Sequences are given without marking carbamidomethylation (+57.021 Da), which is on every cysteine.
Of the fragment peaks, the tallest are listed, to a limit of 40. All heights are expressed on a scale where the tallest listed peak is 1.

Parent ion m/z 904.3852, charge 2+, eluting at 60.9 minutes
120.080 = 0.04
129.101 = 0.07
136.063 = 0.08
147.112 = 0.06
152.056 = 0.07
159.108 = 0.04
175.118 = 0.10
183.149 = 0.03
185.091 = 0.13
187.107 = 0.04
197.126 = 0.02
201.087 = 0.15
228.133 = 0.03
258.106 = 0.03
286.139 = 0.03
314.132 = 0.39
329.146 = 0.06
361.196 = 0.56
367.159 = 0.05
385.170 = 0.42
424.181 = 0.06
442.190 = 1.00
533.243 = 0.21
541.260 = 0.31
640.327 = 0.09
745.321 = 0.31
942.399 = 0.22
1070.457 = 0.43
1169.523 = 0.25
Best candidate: (ac)-AAEAGVVGAGAS(ph)PDGDWR
Conf.: firm
Precursor error: -0.9 ppm; Bond coverage: 10 of 17; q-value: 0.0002; From protein: Isoform 2 of Histone-binding protein RBBP7 (RBBP7, Q16576-2); Residues: 2-19; Taxon: Homo sapiens; Observed mass: 1806.756 Da
Marked peaks: {"b5": 442.19, "y2": 361.20, "y11-H3PO4": 1070.46, "b4": 385.17, "b3": 314.13, "b6": 541.26, "y6": 745.32, "y12-H3PO4": 1169.52, "y9-H3PO4": 942.40, "y4": 533.24, "int AE": 201.09, "b2": 185.09, "y1": 175.12, "b7": 640.33, "b5-H2O": 424.18, "int AEAG": 329.15, "b4-H2O": 367.16, "a3": 286.14, "int EAG": 258.11, "int AGV": 228.13}

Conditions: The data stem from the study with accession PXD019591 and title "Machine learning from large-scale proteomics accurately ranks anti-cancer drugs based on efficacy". The sample analysed here came from Homo sapiens. Urea lysis, trypsin digestion, Oasis HLB desalting, TiO2 phosphopeptide enrichment; LC-MS/MS on Dionex UltiMate 3000 with Q Exactive Plus, 60 min gradient, data-dependent HCD acquisition. The sample: material: cancer cell line. Proteolysis was carried out with trypsin. MS used: Q Exactive Plus.